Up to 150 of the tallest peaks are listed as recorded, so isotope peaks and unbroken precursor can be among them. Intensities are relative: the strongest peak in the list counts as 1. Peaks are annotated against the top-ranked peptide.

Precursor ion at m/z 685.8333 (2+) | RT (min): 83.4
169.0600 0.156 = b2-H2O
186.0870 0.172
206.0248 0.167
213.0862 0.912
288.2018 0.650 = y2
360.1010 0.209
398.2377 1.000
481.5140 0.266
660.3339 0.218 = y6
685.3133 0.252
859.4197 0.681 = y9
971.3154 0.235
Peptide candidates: {"ADPDLGAAEGADLR": "60%"}

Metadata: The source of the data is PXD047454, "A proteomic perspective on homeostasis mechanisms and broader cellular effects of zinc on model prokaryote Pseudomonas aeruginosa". The sample analysed here came from Pseudomonas aeruginosa PAO1. Cell pellets lysed in HEPES/SDS, benzonase, DTT/iodoacetamide, magnetic bead (SP3-like) clean-up, trypsin digestion; C18 nanoLC 240-min gradient on Q Exactive, DDA top10 and DIA 24 m/z windows. Sample conditions: material: cells; medium: M9 minimal medium; time: 16 h (mid-log phase). The protease here was trypsin. Spectra were acquired on Q Exactive.